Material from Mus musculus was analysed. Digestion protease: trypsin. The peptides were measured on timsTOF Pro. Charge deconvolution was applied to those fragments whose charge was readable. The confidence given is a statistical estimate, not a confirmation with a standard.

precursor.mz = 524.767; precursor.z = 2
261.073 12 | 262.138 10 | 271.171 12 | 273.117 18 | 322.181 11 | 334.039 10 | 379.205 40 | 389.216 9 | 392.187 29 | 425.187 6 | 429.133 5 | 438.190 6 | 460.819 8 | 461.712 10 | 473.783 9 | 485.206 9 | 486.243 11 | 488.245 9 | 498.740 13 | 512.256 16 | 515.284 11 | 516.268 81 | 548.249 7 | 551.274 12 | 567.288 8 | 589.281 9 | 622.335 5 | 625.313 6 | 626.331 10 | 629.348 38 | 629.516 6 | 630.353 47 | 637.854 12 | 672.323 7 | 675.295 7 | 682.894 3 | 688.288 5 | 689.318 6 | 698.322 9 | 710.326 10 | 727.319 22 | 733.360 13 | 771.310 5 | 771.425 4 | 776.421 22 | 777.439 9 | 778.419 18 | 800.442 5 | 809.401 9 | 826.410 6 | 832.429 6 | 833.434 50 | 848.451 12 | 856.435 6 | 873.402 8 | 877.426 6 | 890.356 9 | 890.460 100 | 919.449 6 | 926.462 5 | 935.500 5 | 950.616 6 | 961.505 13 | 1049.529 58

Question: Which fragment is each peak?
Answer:
- b4, 273.117
- y3, 379.205
- y4, 516.268
- y5, 629.348
- y6, 776.421
- y7, 833.434
- y8, 890.460
- y9, 961.505

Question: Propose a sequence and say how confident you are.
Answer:
#1 SAGGFIHGFR, 99%

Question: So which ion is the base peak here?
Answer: The signal at m/z 890.460 corresponds to y8, namely the last 8 residues (GGFIHGFR), charge 1+.

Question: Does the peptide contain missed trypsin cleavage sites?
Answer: There are none.

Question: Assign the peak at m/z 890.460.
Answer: mz=890.460; ion=y8; description=the last 8 residues (GGFIHGFR), charge 1+

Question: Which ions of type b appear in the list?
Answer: b4.